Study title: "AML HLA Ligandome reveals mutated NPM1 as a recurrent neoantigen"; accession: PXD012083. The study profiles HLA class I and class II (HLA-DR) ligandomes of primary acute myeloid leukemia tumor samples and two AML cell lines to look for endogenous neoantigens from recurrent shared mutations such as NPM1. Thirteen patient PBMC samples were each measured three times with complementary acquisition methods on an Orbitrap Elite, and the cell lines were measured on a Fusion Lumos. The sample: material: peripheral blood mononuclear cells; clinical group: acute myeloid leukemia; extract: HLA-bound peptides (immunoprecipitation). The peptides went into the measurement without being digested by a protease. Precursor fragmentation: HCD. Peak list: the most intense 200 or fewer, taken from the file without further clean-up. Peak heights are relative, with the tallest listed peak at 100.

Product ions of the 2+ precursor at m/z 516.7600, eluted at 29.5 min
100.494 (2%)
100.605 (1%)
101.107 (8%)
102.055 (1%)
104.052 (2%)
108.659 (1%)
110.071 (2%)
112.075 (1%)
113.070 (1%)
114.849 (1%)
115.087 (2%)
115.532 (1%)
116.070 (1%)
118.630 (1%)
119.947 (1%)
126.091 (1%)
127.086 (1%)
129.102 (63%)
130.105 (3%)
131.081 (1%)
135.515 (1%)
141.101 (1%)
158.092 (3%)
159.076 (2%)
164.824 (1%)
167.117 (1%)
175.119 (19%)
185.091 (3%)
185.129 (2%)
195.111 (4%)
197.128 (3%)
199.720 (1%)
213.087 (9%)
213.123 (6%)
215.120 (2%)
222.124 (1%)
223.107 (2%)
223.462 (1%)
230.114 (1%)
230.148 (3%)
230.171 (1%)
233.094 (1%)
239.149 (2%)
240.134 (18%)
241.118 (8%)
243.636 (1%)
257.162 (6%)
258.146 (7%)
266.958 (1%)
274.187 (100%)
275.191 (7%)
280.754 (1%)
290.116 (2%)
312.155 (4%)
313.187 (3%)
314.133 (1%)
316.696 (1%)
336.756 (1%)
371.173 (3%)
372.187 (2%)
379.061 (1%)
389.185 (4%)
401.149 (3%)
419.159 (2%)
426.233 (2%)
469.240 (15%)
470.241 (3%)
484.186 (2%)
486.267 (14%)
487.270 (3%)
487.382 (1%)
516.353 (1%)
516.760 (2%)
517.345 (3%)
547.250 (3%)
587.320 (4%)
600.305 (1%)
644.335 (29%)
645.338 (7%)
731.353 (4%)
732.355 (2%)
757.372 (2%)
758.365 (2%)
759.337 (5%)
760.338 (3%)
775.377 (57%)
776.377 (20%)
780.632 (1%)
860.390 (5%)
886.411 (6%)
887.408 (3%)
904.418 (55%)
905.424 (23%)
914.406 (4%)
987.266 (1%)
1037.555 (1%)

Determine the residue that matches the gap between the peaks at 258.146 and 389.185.
Gap: 131.039 | Match: methionine (M) | Residue mass: 131.040

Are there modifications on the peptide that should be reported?
No modifications to list.

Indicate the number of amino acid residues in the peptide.
9 residues long.

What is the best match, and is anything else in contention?
KEMGTPDVR
Est. probability: 99%

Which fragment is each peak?
175.119 y1, 274.187 y2, 486.267 y4, 243.636 y4++, 587.320 y5, 644.335 y6, 775.377 y7, 904.418 y8, 258.146 b2, 389.185 b3, 547.250 b5, 759.337 b7, 158.092 y1-NH3, 257.162 y2-NH3, 372.187 y3-NH3, 469.240 y4-NH3, 757.372 y7-H2O, 886.411 y8-H2O, 240.134 b2-H2O, 241.118 b2-NH3, 371.173 b3-H2O, 101.107 a1, 230.148 a2, 516.760 precursor++, 131.081 int. GT-CO, 159.076 int. GT, 185.091 int. PD-CO, 213.087 int. PD, 290.116 int. MGT, 312.155 int. PDV, 314.133 int. TPD, 419.159 int. EMGT, 102.055 immonium E, 104.052 immonium M, 275.191 y2 13C, 470.241 y4-NH3 13C, 487.270 y4 13C, 645.338 y6 13C, 760.338 b7 13C, 776.377 y7 13C, 887.408 y8-H2O 13C, 905.424 y8 13C

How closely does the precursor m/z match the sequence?
Against the calculated m/z of 516.7608, the error is -1.5 ppm.

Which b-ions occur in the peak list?
b2, b3, b5 and b7.

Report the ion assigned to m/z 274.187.
What appears at m/z 274.187 is y2, namely the last 2 residues (VR), charge 1+.